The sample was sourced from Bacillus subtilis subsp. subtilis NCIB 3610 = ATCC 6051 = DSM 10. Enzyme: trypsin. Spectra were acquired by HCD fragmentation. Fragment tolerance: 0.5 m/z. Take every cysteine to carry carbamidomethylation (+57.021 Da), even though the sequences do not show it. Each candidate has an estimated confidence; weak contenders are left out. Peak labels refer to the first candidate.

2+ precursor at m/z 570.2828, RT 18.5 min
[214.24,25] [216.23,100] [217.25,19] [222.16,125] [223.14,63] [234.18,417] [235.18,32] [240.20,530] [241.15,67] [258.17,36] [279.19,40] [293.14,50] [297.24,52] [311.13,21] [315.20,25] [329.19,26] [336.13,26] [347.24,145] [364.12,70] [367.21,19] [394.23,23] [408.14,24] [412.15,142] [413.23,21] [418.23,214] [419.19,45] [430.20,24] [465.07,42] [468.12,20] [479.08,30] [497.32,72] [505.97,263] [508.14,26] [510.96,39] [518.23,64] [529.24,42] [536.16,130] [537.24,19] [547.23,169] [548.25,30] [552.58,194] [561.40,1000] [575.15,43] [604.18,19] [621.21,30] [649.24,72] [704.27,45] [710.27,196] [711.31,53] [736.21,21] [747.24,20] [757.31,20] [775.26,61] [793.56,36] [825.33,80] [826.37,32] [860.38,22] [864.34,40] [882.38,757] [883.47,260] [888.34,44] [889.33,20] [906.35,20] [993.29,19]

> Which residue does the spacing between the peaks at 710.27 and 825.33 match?
A gap of 115.06 fits aspartate (D), residue mass 115.03.

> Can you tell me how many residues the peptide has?
Residues: 10.

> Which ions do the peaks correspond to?
234.18 y2 +SK; 347.24 y3 +L; 418.23 y4 +A; 547.23 y5 +E; 710.27 y6 +Y; 825.33 y7 +D; 882.38 y8 +G; 505.97 y9++ +K; 258.17 b2 +EK; 315.20 b3 +G; 430.20 b4 +D; 906.35 b8; 329.19 y3-H2O; 529.24 y5-H2O; 864.34 y8-H2O; 240.20 b2-H2O; 412.15 b4-H2O; 575.15 b5-H2O; 704.27 b6-H2O; 775.26 b7-H2O; 888.34 b8-H2O; 561.40 precursor-H2O++; 419.19 y4 13C; 548.25 y5 13C; 711.31 y6 13C; 826.37 y7 13C; 883.47 y8 13C

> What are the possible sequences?
EKGDYEALSK (confidence 0.99)

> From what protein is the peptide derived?
Small ribosomal subunit protein uS14A (rpsN2, O31587), residues 29 to 38.

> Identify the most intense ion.
m/z 561.40 corresponds to precursor-H2O++, i.e. the whole peptide after loss of water.

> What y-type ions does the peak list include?
y2, y3, y4, y5, y6, y7, y8 and y9.

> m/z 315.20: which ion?
Assignment for m/z 315.20: b3, i.e. the first 3 residues (EKG), charge 1+.